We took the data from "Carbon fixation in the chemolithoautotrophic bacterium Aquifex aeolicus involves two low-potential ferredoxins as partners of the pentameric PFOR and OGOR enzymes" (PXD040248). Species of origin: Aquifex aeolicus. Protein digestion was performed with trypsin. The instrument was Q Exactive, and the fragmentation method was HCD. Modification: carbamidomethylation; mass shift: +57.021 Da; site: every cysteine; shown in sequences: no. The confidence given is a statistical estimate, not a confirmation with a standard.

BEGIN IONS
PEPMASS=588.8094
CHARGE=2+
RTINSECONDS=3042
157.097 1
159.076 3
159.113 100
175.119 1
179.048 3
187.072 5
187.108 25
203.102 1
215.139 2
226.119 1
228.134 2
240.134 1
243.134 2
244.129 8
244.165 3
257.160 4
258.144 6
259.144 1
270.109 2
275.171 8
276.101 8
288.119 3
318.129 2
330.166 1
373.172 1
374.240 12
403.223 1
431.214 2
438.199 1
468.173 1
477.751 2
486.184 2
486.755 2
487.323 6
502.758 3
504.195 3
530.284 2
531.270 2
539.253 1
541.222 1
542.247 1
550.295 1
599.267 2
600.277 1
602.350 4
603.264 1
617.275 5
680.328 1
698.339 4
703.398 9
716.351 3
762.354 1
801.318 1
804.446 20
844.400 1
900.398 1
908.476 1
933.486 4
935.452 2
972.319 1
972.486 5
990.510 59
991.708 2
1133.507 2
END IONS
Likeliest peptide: SVGETTDIVQK [0.99]
Calculated monoisotopic mass: 1175.6034 Da; Share of listed intensity explained: 79%; Bonds covered: 8 of 10; From protein: Histidine--tRNA ligase (hisS, O66522); Location: 53-63; Taxon: Aquifex aeolicus; Precursor neutral mass: 1175.604 Da
Annotated peaks:
- 157.097: VG internal
- 159.076: GE-CO internal
- 159.113: a2
- 187.072: GE internal
- 187.108: b2
- 203.102: TT internal
- 226.119: b3-H2O
- 228.134: VQ internal
- 244.129: b3
- 257.160: y2-H2O
- 258.144: y2-NH3
- 270.109: GET-H2O internal
- 275.171: y2
- 288.119: GET internal
- 318.129: TTD internal
- 330.166: TDI internal
- 373.172: b4
- 374.240: y3
- 431.214: TTDI internal
- 486.755: y9-H2O++
- 487.323: y4
- 602.350: y5
- 703.398: y6
- 804.446: y7
- 933.486: y8
- 990.510: y9